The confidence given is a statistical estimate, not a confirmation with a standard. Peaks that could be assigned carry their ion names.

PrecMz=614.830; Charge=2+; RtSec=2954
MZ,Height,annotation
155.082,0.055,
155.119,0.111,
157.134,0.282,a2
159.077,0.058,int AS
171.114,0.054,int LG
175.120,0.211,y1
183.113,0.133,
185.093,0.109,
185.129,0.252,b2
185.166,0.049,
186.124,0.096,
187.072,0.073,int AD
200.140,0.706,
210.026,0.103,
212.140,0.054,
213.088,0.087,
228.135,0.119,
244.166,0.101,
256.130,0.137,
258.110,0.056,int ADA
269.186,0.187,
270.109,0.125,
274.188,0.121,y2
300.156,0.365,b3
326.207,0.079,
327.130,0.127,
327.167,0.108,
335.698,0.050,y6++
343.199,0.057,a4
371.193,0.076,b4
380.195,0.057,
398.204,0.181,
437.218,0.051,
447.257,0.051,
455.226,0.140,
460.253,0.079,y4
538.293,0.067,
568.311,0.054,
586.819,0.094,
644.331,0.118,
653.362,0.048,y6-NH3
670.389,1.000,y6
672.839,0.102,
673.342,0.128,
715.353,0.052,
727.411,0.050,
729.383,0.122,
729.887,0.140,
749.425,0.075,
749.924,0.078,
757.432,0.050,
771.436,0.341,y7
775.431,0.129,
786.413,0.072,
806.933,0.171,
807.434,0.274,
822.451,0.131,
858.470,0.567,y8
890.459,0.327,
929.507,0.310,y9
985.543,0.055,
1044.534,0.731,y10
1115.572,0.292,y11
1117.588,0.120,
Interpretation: IADASTPLGEVR (confidence 0.99)
Mods: none
Chemical formula: C52H89N15O19
Calculated monoisotopic mass: 1227.6459 Da
Backbone bonds with an ion: 9 of 11
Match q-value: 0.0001
Organism: Chlamydomonas reinhardtii
Measured neutral mass: 1227.645 Da
Residues the ladder does not order: P7-L8, G9-E10

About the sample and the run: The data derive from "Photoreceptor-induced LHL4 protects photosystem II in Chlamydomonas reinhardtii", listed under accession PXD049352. Biological source: Chlamydomonas reinhardtii. Proteins were cut into peptides with trypsin. Spectrometer: Orbitrap Exploris 480.